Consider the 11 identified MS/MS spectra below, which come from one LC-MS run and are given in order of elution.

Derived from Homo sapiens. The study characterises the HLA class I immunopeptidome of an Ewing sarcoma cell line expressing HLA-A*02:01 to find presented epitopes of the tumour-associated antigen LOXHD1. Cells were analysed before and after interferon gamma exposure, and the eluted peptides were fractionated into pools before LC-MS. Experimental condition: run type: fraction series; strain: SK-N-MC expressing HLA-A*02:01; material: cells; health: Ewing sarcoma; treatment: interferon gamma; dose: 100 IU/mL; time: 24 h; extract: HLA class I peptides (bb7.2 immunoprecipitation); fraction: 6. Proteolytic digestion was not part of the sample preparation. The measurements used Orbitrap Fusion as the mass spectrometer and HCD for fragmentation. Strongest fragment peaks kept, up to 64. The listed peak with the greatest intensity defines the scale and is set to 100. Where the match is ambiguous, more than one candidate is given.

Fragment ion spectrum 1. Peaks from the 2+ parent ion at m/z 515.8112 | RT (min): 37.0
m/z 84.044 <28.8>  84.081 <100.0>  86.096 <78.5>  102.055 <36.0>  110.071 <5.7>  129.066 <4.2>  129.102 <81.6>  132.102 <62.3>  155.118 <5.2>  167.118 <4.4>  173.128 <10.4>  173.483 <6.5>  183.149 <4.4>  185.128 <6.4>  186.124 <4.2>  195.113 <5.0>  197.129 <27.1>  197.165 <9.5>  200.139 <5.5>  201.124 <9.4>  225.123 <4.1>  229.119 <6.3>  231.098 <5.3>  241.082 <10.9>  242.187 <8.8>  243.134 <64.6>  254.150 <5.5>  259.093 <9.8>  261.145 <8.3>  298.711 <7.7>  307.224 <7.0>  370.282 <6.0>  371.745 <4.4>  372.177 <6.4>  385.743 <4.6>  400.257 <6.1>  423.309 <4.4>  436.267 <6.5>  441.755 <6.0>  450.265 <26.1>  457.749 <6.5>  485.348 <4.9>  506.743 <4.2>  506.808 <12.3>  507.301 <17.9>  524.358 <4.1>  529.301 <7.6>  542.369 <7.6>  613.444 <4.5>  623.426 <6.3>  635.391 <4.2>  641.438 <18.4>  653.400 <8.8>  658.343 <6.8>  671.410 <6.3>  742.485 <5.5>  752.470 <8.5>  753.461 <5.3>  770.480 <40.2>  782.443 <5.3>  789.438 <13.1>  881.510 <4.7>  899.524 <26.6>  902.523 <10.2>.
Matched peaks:
y1	132.102
y2	261.145
y7	789.438
y8	902.523
b2	242.187
b3	370.282
b5	542.369
b6	641.438
b7	770.480
b7++	385.743
b8	899.524
b8++	450.265
y2-H2O	243.134
y3-H2O	372.177
b4-H2O	423.309
b5-H2O	524.358
b6-H2O	623.426
b7-H2O	752.470
b8-H2O	881.510
b8-NH3++	441.755
a6	613.444
a7	742.485
precursor-H2O++	506.808
precursor-NH3++	507.301
internal TV-CO	173.128
internal KA	200.139
internal TV	201.124
internal VE	229.119
internal EE-CO	231.098
internal EE-H2O	241.082
internal EE	259.093
internal KATV	400.257
immonium E-H2O	84.044
immonium K-NH3	84.081
immonium L/I	86.096
immonium E	102.055
Likeliest peptide: KIKATVEEL 0.99
Calculated monoisotopic mass: 1029.6070 Da
Error: +0.8 ppm
Matched intensity: 73%
Bonds covered: 7 of 8
Protein's organism: Homo sapiens
Neutral mass: 1029.608 Da
Residues whose order the peaks leave open: A4-T5

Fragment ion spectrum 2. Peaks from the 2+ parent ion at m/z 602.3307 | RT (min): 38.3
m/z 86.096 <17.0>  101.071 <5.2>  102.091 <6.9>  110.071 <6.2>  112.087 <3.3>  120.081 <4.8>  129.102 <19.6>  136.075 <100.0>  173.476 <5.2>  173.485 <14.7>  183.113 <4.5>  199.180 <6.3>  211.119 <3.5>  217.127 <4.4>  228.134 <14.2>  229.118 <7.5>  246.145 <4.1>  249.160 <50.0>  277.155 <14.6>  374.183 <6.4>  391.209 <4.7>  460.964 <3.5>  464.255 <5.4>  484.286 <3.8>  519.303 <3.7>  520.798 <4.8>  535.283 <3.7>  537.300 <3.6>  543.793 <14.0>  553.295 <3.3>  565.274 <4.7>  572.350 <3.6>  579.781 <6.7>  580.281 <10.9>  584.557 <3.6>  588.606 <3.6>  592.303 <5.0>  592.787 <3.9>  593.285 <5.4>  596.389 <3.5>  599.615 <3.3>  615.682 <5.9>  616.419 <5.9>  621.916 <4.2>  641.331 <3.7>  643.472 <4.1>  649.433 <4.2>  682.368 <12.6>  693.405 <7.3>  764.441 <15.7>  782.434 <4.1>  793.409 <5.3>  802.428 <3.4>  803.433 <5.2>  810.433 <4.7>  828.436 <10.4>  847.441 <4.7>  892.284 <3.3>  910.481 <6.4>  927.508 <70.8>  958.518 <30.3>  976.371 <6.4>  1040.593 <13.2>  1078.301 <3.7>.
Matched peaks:
y2	246.145
y4	537.300
y5	693.405
y6	764.441
y7	927.508
y7++	464.255
y8	1040.593
y8++	520.798
b2	277.155
b7	958.518
b8++	543.793
y2-H2O	228.134
y2-NH3	229.118
y7-NH3	910.481
b8-NH3++	535.283
a2	249.160
internal YAR	391.209
internal ARYK	519.303
immonium L/I	86.096
immonium Q	101.071
immonium R-NH3	112.087
immonium Y	136.075
Likeliest peptide: YLYARYKQV 0.99
Calculated monoisotopic mass: 1202.6448 Da
Error: +1.7 ppm
Matched intensity: 63%
Bonds covered: 7 of 8
Protein's organism: Homo sapiens
Neutral mass: 1202.647 Da
Residues whose order the peaks leave open: Y6-K7

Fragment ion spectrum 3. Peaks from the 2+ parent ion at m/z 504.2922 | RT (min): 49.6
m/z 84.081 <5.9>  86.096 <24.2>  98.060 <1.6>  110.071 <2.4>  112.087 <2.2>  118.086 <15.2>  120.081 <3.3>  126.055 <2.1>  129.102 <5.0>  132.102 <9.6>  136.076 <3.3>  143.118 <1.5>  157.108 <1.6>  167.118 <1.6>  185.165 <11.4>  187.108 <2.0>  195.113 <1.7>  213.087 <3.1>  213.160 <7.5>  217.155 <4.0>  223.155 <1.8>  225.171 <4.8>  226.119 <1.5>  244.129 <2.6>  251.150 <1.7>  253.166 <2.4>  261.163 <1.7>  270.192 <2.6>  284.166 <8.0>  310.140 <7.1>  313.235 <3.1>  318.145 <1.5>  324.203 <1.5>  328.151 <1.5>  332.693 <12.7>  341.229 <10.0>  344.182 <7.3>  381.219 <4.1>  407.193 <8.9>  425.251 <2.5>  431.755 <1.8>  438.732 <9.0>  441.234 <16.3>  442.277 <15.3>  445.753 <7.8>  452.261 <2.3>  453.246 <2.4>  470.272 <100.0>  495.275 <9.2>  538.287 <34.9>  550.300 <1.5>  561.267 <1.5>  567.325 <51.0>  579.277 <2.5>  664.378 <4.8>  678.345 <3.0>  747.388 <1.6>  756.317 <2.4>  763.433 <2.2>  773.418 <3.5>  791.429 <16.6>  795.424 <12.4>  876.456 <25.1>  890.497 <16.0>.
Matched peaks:
y1	118.086
y2	217.155
y7	795.424
b2	213.160
b7	791.429
b8	890.497
b8++	445.753
b7-H2O	773.418
a2	185.165
a7	763.433
internal DKY	407.193
immonium K-NH3	84.081
immonium L/I	86.096
immonium Y	136.076
Likeliest peptide: VIDKYTAVV 0.90
Calculated monoisotopic mass: 1006.5699 Da
Error: -0.0 ppm
Matched intensity: 26%
Bonds covered: 3 of 8
Protein's organism: Homo sapiens
Neutral mass: 1006.570 Da
Residues whose order the peaks leave open: V1-I2, D3-A7
Further peaks fit a co-eluting peptide: RLAEPPPDL (2+), giving y1 132.102, b2 270.192, b3 341.229, y3 344.182, y4 441.234, b4 470.272, y5 538.287, b5 567.325, b6 664.378, b8 876.456

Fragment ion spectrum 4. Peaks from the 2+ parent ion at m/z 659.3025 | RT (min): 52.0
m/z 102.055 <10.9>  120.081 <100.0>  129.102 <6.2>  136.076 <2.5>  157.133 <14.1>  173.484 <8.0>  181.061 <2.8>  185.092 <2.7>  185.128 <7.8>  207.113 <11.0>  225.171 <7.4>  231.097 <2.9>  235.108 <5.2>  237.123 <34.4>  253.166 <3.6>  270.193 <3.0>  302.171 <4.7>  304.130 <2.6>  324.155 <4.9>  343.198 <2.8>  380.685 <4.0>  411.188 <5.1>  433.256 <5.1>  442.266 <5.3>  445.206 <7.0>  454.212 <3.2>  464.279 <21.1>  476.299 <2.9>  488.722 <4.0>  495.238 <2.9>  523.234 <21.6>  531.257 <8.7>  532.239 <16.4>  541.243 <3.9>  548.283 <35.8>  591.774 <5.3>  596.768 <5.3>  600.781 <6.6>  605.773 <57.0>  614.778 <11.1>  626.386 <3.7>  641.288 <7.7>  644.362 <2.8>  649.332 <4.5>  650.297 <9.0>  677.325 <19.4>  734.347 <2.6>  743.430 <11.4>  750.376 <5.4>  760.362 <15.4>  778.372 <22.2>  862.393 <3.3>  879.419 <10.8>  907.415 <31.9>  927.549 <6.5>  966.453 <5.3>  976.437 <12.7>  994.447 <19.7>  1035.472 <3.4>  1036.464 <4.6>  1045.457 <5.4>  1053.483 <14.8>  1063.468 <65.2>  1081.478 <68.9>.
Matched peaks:
y2	237.123
y3	324.155
y4	411.188
b2	270.193
b3	433.256
b4	548.283
b5	677.325
b6	778.372
b7	907.415
b7++	454.212
b8	994.447
b9	1081.478
b9++	541.243
b10++	614.778
b2-NH3	253.166
b4-NH3	531.257
b6-H2O	760.362
b6-H2O++	380.685
b7-H2O++	445.206
b8-H2O	976.437
b8-H2O++	488.722
b9-H2O	1063.468
b9-H2O++	532.239
b10-H2O++	605.773
a5	649.332
a6	750.376
a7	879.419
a8	966.453
a9	1053.483
precursor-H2O++	650.297
internal SF-CO	207.113
internal ET	231.097
internal SF	235.108
immonium E	102.055
immonium F	120.081
immonium Y	136.076
Likeliest peptide: RLYDETESSFA 0.99
Calculated monoisotopic mass: 1316.5885 Da
Error: +1.5 ppm
Matched intensity: 78%
Bonds covered: 9 of 10
Protein's organism: Homo sapiens
Neutral mass: 1316.590 Da
Residues whose order the peaks leave open: R1-L2

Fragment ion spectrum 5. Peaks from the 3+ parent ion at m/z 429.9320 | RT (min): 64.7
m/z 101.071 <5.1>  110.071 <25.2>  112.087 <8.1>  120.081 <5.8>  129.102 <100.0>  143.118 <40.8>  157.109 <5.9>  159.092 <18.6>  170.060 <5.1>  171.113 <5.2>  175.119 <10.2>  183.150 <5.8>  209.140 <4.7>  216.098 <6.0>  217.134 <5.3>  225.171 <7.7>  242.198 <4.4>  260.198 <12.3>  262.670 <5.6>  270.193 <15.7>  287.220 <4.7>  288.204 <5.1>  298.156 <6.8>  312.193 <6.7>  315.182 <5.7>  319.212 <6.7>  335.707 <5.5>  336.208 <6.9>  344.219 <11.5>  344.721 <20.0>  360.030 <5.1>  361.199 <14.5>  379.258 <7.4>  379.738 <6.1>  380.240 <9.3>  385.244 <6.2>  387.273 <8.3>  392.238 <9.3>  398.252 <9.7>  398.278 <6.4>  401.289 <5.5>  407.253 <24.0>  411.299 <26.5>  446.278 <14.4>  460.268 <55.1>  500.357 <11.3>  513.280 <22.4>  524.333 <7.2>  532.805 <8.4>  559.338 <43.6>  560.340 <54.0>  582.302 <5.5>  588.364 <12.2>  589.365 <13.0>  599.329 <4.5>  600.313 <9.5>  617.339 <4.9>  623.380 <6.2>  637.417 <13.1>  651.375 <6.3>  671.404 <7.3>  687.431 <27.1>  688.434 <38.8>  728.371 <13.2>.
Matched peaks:
y2	288.204
y3	401.289
y4	500.357
y5	637.417
y5++	319.212
b2	270.193
b3	407.253
b5	651.375
a2	242.198
a3	379.258
a5	623.380
immonium H	110.071
immonium R-NH3	112.087
immonium F	120.081
Likeliest peptide: RLHPFHVIRI 0.90
Calculated monoisotopic mass: 1286.7724 Da
Error: +1.4 ppm
Matched intensity: 16%
Bonds covered: 6 of 9
Neutral mass: 1286.774 Da
Residues whose order the peaks leave open: R1-L2, P4-F5, R9-I10
Further peaks fit a co-eluting peptide: RLQDSQLWKL (3+), giving y2 260.198, b3 398.252, y3 446.278, b4 513.280, b5 600.313, b6 728.371

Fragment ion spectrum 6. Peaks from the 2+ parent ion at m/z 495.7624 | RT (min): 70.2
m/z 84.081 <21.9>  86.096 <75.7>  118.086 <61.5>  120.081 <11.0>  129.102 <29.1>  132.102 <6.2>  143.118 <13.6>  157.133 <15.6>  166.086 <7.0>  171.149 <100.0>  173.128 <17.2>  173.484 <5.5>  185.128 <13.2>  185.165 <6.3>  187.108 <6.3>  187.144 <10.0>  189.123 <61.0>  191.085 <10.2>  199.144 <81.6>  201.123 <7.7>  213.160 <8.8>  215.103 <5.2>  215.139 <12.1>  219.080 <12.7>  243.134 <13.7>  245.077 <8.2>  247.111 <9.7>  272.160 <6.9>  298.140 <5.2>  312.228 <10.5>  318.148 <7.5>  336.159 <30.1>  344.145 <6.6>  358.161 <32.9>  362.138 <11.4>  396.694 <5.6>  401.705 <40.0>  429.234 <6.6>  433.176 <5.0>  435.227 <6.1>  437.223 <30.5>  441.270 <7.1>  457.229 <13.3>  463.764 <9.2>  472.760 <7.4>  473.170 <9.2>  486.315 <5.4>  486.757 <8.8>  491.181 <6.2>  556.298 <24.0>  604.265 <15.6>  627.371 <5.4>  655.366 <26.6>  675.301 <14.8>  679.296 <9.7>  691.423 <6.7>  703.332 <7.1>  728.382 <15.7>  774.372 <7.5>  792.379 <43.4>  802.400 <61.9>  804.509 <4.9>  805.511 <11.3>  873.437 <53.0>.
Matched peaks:
y1	118.086
y2	189.123
y3	336.159
y4	435.227
y6	679.296
y7	792.379
b2	199.144
b3	312.228
b4	441.270
b5	556.298
b6	655.366
b7	802.400
b8	873.437
y3-CH4SO	272.160
y3-H2O	318.148
y7-CH4SO	728.382
y7-H2O	774.372
a2	171.149
a6	627.371
precursor-CH4SO++	463.764
precursor-H2O++	486.757
internal VL-CO	185.165
internal DV-CO	187.108
internal M(ox)A-CO	191.085
internal VL	213.160
internal DV	215.103
internal LE-CO	215.139
internal M(ox)A	219.080
internal LE	243.134
internal ED	245.077
internal VM(ox)	247.111
internal EDV	344.145
internal LED	358.161
internal DVM(ox)	362.138
internal DVM(ox)A	433.176
internal VLED	457.229
internal EDVM(ox)	491.181
immonium L/I	86.096
Likeliest peptide: VVLEDVM(ox)AV 0.99
Calculated monoisotopic mass: 989.5103 Da
Error: -0.1 ppm
Matched intensity: 73%
Bonds covered: 7 of 8
Protein's organism: Homo sapiens
Neutral mass: 989.510 Da
Residues whose order the peaks leave open: none

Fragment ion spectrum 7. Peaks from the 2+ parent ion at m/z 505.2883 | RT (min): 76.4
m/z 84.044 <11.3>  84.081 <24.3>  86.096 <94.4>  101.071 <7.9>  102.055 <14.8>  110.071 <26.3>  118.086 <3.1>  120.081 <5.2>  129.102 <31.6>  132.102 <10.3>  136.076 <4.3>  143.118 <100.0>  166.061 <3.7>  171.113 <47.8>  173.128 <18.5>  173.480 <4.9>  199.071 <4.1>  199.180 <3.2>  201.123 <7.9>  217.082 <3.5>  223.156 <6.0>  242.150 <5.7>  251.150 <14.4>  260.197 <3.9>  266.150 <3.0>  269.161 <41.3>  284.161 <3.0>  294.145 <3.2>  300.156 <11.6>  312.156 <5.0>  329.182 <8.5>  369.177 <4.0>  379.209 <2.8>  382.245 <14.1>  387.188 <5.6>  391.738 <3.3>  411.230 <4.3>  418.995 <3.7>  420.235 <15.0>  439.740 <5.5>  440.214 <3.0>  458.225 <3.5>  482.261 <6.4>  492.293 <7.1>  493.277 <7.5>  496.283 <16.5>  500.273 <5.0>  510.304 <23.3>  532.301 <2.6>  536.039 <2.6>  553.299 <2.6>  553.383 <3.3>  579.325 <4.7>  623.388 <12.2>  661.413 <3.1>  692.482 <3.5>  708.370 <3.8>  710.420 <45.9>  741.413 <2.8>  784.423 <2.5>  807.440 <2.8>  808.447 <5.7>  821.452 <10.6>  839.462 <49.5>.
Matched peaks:
y1	132.102
y2	269.161
y3	382.245
y4	510.304
y5	623.388
y6	710.420
y7	839.462
y7++	420.235
b2	171.113
b3	300.156
b4	387.188
b5	500.273
b7	741.413
b8++	439.740
y2-H2O	251.150
y4-H2O	492.293
y4-NH3	493.277
y7-H2O	821.452
y7-H2O++	411.230
b4-H2O	369.177
b5-H2O	482.261
a2	143.118
precursor-H2O++	496.283
internal SI-CO	173.128
internal ES-H2O	199.071
internal SI	201.123
internal ES	217.082
internal IQ	242.150
internal SIQ	329.182
internal QIH	379.209
internal ESIQ	458.225
immonium E-H2O	84.044
immonium L/I	86.096
immonium Q	101.071
immonium E	102.055
immonium H	110.071
Likeliest peptide: GLESIQIHL 0.99
Calculated monoisotopic mass: 1008.5604 Da
Error: +1.6 ppm
Matched intensity: 82%
Bonds covered: 7 of 8
Protein's organism: Homo sapiens
Neutral mass: 1008.562 Da
Residues whose order the peaks leave open: G1-L2

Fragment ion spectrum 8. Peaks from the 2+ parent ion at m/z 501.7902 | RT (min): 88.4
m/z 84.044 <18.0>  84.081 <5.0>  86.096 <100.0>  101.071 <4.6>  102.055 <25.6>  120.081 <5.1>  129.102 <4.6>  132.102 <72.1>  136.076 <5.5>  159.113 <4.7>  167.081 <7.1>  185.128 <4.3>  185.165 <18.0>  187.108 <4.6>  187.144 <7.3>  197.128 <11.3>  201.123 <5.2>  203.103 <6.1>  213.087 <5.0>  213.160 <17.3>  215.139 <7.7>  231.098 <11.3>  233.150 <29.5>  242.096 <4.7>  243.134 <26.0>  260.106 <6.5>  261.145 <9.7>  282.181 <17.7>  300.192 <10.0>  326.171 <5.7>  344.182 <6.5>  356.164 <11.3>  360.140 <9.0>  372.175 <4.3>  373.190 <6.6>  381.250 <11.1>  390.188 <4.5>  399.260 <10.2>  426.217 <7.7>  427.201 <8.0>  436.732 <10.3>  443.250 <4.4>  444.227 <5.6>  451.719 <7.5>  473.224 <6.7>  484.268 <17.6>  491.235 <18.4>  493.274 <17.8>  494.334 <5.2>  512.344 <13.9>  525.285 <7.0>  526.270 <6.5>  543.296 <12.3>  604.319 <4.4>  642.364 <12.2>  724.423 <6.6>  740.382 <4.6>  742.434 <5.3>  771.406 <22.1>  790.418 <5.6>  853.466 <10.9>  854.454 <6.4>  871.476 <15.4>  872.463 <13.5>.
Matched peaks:
y1	132.102
y2	261.145
y3	390.188
y4	491.235
y5	604.319
y7	790.418
b2	213.160
b3	300.192
b4	399.260
b5	512.344
b7	742.434
b8	871.476
y2-H2O	243.134
y3-H2O	372.175
y4-H2O	473.224
b3-H2O	282.181
b4-H2O	381.250
b5-H2O	494.334
b7-H2O	724.423
b8-H2O	853.466
a2	185.165
precursor-NH3++	493.274
internal SV-CO	159.113
internal SV	187.108
internal IT-CO	187.144
internal IT-H2O	197.128
internal LS	201.123
internal TE-CO	203.103
internal TE-H2O	213.087
internal IT	215.139
internal TE	231.098
internal ITE-H2O	326.171
internal ITE	344.182
internal TEE	360.140
internal VITE	443.250
immonium E-H2O	84.044
immonium L/I	86.096
immonium E	102.055
Likeliest peptide: VLSVITEEL 0.99
Calculated monoisotopic mass: 1001.5645 Da
Error: +1.4 ppm
Matched intensity: 70%
Bonds covered: 7 of 8
Protein's organism: Homo sapiens
Neutral mass: 1001.566 Da
Residues whose order the peaks leave open: V1-L2
Further peaks fit a co-eluting peptide: QMLAVVETI (2+), giving y2 233.150, b2 260.106, b3 373.190, b4 444.227, b5 543.296, b6 642.364, b7 771.406

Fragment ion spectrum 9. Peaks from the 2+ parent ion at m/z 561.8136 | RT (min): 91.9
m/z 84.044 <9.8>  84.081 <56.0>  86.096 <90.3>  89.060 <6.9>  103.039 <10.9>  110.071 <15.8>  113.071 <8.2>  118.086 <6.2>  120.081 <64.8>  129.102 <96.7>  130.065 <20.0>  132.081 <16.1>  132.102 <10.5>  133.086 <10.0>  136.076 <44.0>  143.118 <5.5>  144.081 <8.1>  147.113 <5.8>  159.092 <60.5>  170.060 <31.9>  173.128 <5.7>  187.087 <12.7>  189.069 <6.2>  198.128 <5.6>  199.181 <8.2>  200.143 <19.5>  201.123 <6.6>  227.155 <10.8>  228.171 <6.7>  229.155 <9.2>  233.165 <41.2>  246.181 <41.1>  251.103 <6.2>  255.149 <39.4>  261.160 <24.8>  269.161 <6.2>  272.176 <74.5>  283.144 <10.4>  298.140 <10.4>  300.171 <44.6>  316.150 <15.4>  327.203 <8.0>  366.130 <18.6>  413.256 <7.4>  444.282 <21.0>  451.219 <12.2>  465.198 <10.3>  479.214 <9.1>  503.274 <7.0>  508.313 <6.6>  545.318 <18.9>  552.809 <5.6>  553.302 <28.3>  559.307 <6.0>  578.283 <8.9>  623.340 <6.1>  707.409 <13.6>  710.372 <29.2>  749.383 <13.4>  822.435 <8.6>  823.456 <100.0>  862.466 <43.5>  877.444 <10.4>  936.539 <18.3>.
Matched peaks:
y1	118.086
y2	246.181
y4	508.313
y5	623.340
y6	710.372
y7	823.456
y8	936.539
b2	300.171
b3	413.256
b7	877.444
b8++	503.274
y2-H2O	228.171
y2-NH3	229.155
a2	272.176
precursor-H2O++	552.809
precursor-NH3++	553.302
internal LS-CO	173.128
internal LS	201.123
internal LSD-H2O	298.140
internal LSD	316.150
internal SDY	366.130
internal SDYV	465.198
internal LSDY	479.214
immonium K-NH3	84.081
immonium L/I	86.096
immonium Y	136.076
immonium W	159.092
Likeliest peptide: WLLSDYVKV 0.99
Calculated monoisotopic mass: 1121.6121 Da
Error: +0.5 ppm
Matched intensity: 52%
Bonds covered: 7 of 8
Protein's organism: Homo sapiens
Neutral mass: 1121.613 Da
Residues whose order the peaks leave open: Y6-V7

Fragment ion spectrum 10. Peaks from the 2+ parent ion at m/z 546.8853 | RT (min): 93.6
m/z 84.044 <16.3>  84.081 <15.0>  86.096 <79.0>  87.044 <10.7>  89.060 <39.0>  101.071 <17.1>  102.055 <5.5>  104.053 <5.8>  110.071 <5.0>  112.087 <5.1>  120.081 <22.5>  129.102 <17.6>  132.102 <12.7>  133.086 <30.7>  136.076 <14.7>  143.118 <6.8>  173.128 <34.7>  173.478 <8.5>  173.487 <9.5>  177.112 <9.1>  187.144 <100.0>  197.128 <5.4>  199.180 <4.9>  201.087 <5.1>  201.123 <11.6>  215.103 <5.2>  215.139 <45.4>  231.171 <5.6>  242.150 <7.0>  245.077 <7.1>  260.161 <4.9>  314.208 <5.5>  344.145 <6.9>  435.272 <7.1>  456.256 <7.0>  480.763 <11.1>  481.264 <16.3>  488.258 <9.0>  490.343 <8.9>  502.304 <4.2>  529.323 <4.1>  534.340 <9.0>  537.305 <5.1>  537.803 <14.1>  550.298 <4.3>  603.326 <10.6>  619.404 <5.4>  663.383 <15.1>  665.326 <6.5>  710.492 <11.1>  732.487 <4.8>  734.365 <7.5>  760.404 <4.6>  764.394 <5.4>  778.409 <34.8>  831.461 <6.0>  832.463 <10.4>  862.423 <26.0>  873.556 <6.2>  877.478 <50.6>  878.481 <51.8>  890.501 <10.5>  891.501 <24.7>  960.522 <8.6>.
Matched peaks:
y1	132.102
y2	231.171
y6	710.492
immonium L/I	86.096
immonium R-NH3	112.087
Likeliest peptide: RLLLLPRVL 0.90
Calculated monoisotopic mass: 1091.7543 Da
Error: +1.6 ppm
Matched intensity: 12%
Bonds covered: 3 of 8
Protein's organism: Homo sapiens
Neutral mass: 1091.756 Da
Residues whose order the peaks leave open: R1-L3, L4-R7
Further peaks fit a co-eluting peptide: TLVDEVFRI (2+), giving b2 215.139, b3 314.208, y3 435.272, y4 534.340, y5 663.383, y6 778.409, y7 877.478

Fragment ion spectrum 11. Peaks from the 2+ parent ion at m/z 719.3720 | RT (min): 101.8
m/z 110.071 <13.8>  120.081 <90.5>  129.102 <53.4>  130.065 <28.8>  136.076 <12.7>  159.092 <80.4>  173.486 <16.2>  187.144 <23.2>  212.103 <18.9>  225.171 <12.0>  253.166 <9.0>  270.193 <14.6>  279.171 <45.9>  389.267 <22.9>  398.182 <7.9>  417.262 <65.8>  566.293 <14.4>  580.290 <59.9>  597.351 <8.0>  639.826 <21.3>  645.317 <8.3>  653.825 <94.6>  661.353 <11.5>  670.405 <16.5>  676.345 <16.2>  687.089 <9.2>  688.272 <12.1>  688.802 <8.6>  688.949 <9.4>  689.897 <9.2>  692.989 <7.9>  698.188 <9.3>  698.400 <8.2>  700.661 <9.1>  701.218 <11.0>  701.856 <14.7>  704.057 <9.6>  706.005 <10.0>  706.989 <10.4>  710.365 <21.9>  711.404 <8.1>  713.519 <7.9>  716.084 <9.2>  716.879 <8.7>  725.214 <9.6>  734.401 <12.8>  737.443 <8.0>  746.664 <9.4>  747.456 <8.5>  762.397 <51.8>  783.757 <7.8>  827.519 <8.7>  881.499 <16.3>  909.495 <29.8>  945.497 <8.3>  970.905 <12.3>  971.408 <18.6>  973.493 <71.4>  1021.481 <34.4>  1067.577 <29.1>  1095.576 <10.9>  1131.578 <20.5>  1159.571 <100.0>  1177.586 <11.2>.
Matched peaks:
y2	279.171
y5	676.345
y8	1021.481
b2	270.193
b3	417.262
b5	661.353
b6	762.397
b8	973.493
b9	1159.571
b9++	580.290
b10++	653.825
b2-NH3	253.166
b5-CH4SO	597.351
b6-CH4SO	698.400
b8-CH4SO	909.495
b9-CH4SO	1095.576
b10-NH3++	645.317
a3	389.267
a6	734.401
a8	945.497
a9	1131.578
precursor-H2O++	710.365
internal PN	212.103
internal PNW	398.182
immonium F	120.081
immonium W	159.092
Likeliest peptide: RLFPM(ox)TPNWFL 0.99
Calculated monoisotopic mass: 1436.7275 Da
Error: +1.4 ppm
Matched intensity: 64%
Bonds covered: 7 of 10
Protein's organism: Homo sapiens
Neutral mass: 1436.729 Da
Residues whose order the peaks leave open: R1-L2, P4-M5, P7-N8